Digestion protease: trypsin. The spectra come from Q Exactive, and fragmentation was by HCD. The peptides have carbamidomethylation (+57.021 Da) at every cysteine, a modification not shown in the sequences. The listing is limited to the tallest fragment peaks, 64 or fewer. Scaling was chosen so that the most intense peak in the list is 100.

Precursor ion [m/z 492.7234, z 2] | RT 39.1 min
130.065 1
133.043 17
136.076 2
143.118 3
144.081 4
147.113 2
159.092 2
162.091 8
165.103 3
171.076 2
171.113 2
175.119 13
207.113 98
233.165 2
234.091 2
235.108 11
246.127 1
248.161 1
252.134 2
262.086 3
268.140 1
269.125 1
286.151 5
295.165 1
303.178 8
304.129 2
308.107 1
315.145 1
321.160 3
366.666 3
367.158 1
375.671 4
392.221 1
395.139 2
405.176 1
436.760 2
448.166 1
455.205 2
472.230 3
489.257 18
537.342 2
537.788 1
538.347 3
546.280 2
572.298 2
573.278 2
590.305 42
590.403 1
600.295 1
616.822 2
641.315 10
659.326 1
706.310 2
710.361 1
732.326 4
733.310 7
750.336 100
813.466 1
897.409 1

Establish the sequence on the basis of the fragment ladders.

From precursor m/z 492.7234 and charge 2+, the neutral mass comes to 983.432 Da.

In the y series, reading runs from the C-terminus and begins at water plus a proton (19.018):
y1 175.119: +156.101 = R
y2 303.178: +128.059 = Q
y3 489.257: +186.079 = W
y4 590.305: +101.048 = T
y5 750.336: +160.031 = C(+57.02)
y6 897.409: +147.073 = F
Final y -> MH+: 87.03 = S

Series: b; read from: N-terminus; start: a proton (1.007):
b2 235.108: +234.101 = a gap that fits A + Y, or F + S, or H + P (order open)
b3 395.139: +160.031 = C(+57.02)

Answer: the peptide is SFCTWQR, with calculated mass 983.428 Da.

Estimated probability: 99%
Ion assignments: imm(C(cam)) = 133.043, imm(W) = 159.092, y1 = 175.119, a2 = 207.113, int(CT-CO) = 234.091, b2 = 235.108, int(CT) = 262.086, y2-NH3 = 286.151, y2 = 303.178, int(FC) = 308.107, int(WQ) = 315.145, y5-H2O(2+) = 366.666, y5-NH3(2+) = 367.158, y5(2+) = 375.671, b3 = 395.139, int(CTW) = 448.166, y3-NH3 = 472.230, y3 = 489.257, y4-H2O = 572.298, y4-NH3 = 573.278, y4 = 590.305, y5-H2O = 732.326, y5-NH3 = 733.310, y5 = 750.336, y6 = 897.409